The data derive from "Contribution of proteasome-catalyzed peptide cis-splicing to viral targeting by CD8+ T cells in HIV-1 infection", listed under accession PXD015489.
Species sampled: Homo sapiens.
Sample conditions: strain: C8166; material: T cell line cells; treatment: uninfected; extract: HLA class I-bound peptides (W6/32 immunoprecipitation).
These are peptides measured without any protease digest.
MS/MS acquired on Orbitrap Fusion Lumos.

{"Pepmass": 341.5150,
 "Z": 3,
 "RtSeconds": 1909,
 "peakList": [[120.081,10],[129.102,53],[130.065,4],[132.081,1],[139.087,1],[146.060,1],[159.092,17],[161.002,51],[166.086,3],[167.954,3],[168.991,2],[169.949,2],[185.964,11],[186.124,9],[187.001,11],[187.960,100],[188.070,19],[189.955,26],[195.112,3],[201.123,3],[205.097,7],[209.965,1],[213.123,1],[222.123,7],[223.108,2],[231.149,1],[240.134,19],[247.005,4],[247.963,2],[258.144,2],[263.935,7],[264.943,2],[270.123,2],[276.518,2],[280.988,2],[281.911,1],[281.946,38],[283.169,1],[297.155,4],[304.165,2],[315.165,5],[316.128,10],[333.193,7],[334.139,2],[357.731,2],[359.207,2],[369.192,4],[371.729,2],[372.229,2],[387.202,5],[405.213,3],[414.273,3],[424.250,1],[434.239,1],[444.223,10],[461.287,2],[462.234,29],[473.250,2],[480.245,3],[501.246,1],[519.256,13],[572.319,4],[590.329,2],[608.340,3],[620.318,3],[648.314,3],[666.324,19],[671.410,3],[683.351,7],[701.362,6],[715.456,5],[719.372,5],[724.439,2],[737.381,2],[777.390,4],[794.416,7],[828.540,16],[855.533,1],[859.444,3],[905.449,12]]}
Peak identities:
120.08  Imm-F
159.09  Imm-W
201.12  a2+
205.10  y1+
223.11  y3-NH3++
297.16  int GKE-H2O
315.17  int GKE
316.13  y2-H2O+
333.19  int KFG
334.14  y2+
387.20  int EKF-H2O
405.21  int EKF
444.22  y3-H2O+
461.29  int KFGK
462.23  y3+
501.25  y4-H2O+
519.26  y4+
648.31  y5-H2O+
666.32  y5+
777.39  y6-NH3+
794.42  y6+
905.45  y7-H2O+
Assignment: VEKFGKEW, confident
Modified residues: none; Elemental formula: C49H71N11O13; Theoretical neutral mass: 1021.5233 Da; Share of listed intensity explained: 27%; Backbone bonds with an ion: 6 of 7; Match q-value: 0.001; Protein match: Serine/threonine-protein phosphatase 2A 65 kDa regulatory subunit A alpha isoform (PPP2R1A, P30153); Location: 470-477; Measured neutral mass: 1021.523 Da; Residues the ladder does not order: V1-E2